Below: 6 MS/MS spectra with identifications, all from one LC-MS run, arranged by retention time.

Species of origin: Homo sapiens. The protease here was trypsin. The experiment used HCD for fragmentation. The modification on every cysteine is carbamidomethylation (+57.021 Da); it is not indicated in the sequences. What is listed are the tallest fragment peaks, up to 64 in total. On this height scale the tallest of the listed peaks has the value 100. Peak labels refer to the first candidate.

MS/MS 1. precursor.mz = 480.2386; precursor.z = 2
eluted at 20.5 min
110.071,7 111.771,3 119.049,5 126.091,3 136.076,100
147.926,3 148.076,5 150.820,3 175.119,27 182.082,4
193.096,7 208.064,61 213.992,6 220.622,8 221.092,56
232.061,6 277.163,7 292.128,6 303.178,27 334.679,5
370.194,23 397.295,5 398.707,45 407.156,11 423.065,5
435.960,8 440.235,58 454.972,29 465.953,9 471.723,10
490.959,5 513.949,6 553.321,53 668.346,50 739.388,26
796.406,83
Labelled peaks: {"y1": 175.12, "y2": 303.18, "y3": 440.24, "y4": 553.32, "y4^2": 277.16, "y5": 668.35, "y5^2": 334.68, "y6": 739.39, "y6^2": 370.19, "y7": 796.41, "y7^2": 398.71, "b2": 221.09, "b3": 292.13, "b4": 407.16, "a2": 193.10, "p-NH3^2": 471.72, "immonium H": 110.07, "immonium Y": 136.08}
Candidate: YGADIHQR - 0.99
PTMs: none
Elemental formula: C41H62N14O13
Bond coverage: 7 of 7
Measured neutral mass: 958.463 Da

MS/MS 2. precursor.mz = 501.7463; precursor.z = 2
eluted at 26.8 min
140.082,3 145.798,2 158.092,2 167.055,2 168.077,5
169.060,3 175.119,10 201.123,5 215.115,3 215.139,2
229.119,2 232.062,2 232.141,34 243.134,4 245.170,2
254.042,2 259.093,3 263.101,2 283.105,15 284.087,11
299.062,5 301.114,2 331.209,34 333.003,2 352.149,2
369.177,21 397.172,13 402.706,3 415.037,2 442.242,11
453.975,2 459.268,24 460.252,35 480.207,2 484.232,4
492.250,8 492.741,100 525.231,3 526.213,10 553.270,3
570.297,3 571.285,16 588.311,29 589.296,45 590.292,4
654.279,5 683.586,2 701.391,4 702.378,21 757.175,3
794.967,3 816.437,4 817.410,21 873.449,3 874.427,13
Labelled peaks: {"y1": 175.12, "y2": 232.14, "y3": 331.21, "y4": 460.25, "y5": 589.30, "y6": 702.38, "y7": 817.41, "y8": 874.43, "b3": 301.11, "y2-NH3": 215.12, "y4-H2O": 442.24, "y5-H2O": 571.29, "b2-H2O": 168.08, "b2-NH3": 169.06, "b3-H2O": 283.11, "b3-NH3": 284.09, "b4-NH3": 397.17, "b5-H2O": 525.23, "b5-NH3": 526.21, "b6-H2O": 654.28, "a2": 158.09, "p-H2O^2": 492.74, "int DL-CO": 201.12, "int LE-CO": 215.14, "int DL": 229.12, "int LE": 243.13, "int EQ[+0.9840]": 259.09}
Candidate: QGDLEQ[+0.9840]VGR - 0.99
PTMs: deamidation on Q6
Elemental formula: C40H67N13O17
Bond coverage: 8 of 8
Measured neutral mass: 1001.478 Da

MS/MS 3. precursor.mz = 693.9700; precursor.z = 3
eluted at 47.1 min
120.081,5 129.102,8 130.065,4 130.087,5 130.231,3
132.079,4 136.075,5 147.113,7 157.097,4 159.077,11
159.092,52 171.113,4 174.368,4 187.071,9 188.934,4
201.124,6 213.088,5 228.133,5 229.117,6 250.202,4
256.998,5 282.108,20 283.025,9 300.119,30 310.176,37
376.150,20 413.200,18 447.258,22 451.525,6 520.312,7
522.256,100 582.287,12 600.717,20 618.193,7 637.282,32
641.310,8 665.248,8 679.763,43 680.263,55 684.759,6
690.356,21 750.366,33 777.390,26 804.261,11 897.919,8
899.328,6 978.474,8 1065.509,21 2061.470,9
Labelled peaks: {"y1": 147.11, "y2": 310.18, "y4": 522.26, "y5": 637.28, "y6": 750.37, "y8": 978.47, "y9": 1065.51, "b2": 187.07, "b8": 804.26, "y1-H2O": 129.10, "y1-NH3": 130.09, "b9-H2O": 899.33, "a2": 159.08, "int PSD-H2O": 282.11, "int PSD": 300.12, "int PDY": 376.15, "int DLPS": 413.20, "int PSDLID": 641.31, "immonium Y": 136.08}
Candidate: DATNDDGDLPSDLIDPDYK with an M+1 precursor - 0.85
PTMs: none
Elemental formula: C87H131N21O38
Bond coverage: 9 of 18
Measured neutral mass: 2078.888 Da (M+1 peak)

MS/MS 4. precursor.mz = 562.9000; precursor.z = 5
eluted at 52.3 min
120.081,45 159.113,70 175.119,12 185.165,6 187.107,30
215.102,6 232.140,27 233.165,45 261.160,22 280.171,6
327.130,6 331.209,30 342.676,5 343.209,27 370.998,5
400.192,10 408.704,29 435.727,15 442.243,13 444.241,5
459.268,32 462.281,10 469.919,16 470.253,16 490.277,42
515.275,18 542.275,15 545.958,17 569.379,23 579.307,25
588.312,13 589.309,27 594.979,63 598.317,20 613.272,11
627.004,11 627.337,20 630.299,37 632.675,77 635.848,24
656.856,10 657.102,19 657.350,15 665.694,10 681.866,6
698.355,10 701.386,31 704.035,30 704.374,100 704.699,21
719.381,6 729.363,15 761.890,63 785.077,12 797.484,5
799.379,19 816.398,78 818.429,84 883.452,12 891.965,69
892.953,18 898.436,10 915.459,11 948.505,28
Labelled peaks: {"y1": 175.12, "y2": 232.14, "y3": 331.21, "y4": 459.27, "y5": 588.31, "y10^2": 579.31, "y11^2": 635.85, "y12^2": 704.37, "y12^3": 469.92, "y13^2": 761.89, "y14^2": 818.43, "y14^3": 545.96, "y15^2": 891.97, "y15^3": 594.98, "y16^2": 948.51, "y16^3": 632.68, "b2": 187.11, "b3": 343.21, "b4": 490.28, "b7": 816.40, "b7^2": 408.70, "b8": 915.46, "b17^3": 665.69, "b18^3": 704.04, "y4-NH3": 442.24, "y11-NH3^2": 627.34, "y15-NH3^2": 883.45, "b6-NH3^2": 342.68, "b7-NH3": 799.38, "b7-NH3^2": 400.19, "b8-NH3": 898.44, "a2": 159.11, "a4": 462.28, "int DV": 215.10, "int LF-CO": 233.17, "int LF": 261.16, "int PND": 327.13, "int RFPN": 515.28, "immonium F": 120.08, "y12^3+i": 470.25}
Candidate: SVRFPNDVLFLDHIRQGDLEQVGR - 0.99
PTMs: none
Elemental formula: C124H196N38O37
Bond coverage: 18 of 23
Measured neutral mass: 2809.464 Da

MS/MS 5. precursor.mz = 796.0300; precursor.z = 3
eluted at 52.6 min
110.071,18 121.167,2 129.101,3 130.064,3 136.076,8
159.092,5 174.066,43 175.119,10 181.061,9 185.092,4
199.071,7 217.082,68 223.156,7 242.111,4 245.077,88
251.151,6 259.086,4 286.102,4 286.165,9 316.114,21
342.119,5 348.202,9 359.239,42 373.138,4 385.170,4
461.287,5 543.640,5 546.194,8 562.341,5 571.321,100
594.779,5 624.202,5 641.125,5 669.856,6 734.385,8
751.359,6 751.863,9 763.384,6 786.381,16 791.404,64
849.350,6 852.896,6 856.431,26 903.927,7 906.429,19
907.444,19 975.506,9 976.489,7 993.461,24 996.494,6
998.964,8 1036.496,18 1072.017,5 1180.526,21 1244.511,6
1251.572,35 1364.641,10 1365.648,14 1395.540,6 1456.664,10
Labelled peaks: {"y1": 175.12, "y3": 359.24, "y5": 571.32, "y5^2": 286.17, "y6": 734.39, "y7": 791.40, "y8": 906.43, "y9": 993.46, "y13-H2O": 1456.66, "int PLH": 348.20, "int PLHI": 461.29, "immonium H": 110.07, "immonium Y": 136.08, "immonium W": 159.09}
Candidate: [+42.0106]-DEAGWTPLHIACSDGYPDIAR - 0.90
PTMs: acetylation on the N-terminus
Elemental formula: C104H152N28O35S
Bond coverage: 7 of 20
Measured neutral mass: 2385.068 Da

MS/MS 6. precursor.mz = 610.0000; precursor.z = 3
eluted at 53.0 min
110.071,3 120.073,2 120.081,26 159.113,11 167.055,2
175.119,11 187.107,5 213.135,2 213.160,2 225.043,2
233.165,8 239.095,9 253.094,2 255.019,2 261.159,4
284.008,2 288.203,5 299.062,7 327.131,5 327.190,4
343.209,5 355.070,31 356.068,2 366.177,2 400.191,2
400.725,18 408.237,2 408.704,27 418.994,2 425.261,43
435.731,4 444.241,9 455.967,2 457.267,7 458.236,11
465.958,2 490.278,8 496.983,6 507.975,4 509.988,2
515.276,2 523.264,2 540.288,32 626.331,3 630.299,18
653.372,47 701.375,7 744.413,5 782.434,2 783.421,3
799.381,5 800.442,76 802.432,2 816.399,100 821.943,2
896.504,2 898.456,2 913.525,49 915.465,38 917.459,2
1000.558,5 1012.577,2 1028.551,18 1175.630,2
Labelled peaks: {"y1": 175.12, "y2": 288.20, "y3": 425.26, "y3^2": 213.14, "y4": 540.29, "y5": 653.37, "y5^2": 327.19, "y6": 800.44, "y6^2": 400.73, "y7": 913.53, "y7^2": 457.27, "b2": 187.11, "b3": 343.21, "b4": 490.28, "b6": 701.38, "b7": 816.40, "b7^2": 408.70, "b8": 915.47, "b8^2": 458.24, "b9": 1028.55, "b10": 1175.63, "y3-NH3": 408.24, "y4-NH3": 523.26, "y6-H2O": 782.43, "y6-NH3": 783.42, "y7-NH3": 896.50, "b7-NH3": 799.38, "b7-NH3^2": 400.19, "a2": 159.11, "a9": 1000.56, "int VL": 213.16, "int LF-CO": 233.17, "int DH": 253.09, "int LF": 261.16, "int PND": 327.13, "int LDH": 366.18, "int RFPN": 515.28, "immonium H": 110.07, "immonium F": 120.08}
Candidate: SVRFPNDVLFLDHIR - 0.99
PTMs: none
Elemental formula: C84H130N24O22
Bond coverage: 12 of 14
Measured neutral mass: 1826.978 Da